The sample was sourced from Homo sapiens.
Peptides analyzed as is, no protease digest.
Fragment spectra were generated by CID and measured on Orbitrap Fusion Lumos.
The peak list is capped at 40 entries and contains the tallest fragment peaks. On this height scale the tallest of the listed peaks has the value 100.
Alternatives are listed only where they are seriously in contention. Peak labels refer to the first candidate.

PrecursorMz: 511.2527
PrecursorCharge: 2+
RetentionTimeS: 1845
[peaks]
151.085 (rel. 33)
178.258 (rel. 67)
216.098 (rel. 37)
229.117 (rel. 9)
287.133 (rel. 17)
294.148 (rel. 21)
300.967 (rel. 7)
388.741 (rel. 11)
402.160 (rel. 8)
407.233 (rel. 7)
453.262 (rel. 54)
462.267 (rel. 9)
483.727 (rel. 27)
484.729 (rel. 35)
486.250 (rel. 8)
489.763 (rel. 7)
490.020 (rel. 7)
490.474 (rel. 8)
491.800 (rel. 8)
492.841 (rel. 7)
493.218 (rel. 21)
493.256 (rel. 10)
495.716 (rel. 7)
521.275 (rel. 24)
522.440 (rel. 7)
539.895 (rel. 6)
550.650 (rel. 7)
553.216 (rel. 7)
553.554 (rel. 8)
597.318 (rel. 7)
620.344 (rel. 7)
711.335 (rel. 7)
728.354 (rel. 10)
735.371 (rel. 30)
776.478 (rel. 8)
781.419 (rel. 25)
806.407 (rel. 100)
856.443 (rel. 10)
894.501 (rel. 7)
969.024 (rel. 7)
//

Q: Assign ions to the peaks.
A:
mz,ion
294.148,y2
407.233,y3
521.275,y4
620.344,y5
735.371,y6
806.407,y7
216.098,b2
287.133,b3
402.160,b4
728.354,b7
856.443,b8
711.335,b7-NH3

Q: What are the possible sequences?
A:
1) SQADVNLKM[Oxidation], confident, 99%

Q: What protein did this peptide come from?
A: Protein rogdi homolog (ROGDI, Q9GZN7), residues 83 to 91.

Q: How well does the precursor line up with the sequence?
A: The m/z should be 511.2528 in theory, so the error is -0.1 ppm.

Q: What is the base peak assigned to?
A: Ion: y7. m/z: 806.407. Corresponds to the last 7 residues (ADVNLKM), charge 1+.